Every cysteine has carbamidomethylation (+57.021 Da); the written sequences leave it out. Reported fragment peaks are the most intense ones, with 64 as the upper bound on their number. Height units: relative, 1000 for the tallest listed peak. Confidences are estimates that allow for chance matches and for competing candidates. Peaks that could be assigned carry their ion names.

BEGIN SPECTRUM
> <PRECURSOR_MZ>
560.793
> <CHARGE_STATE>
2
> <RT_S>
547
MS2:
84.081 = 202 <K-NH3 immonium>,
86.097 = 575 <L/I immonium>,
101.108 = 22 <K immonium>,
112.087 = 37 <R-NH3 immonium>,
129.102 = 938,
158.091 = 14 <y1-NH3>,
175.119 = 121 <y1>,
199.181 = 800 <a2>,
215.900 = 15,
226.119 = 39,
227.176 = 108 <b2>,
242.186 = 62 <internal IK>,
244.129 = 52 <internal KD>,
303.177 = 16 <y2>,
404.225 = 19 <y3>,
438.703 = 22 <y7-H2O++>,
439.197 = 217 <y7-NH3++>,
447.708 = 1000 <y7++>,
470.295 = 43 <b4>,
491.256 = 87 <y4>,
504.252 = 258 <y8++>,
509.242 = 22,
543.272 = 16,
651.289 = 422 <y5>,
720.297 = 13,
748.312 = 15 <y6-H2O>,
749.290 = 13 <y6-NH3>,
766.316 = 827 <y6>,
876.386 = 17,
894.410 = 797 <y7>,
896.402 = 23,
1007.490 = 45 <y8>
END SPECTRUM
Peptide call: LIKDCSTQR
Confidence: almost certain, 99%
Share of listed intensity explained: 84%
Backbone bonds with an ion: 8 of 8
From protein: Branched-chain amino acid transport system substrate-binding protein (FRAAL3391, Q0RKC3)
Species: Frankia alni

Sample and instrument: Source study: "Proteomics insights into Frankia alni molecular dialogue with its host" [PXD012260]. The sample was sourced from Frankia alni ACN14a. The digestion used trypsin. Data were collected on Q Exactive.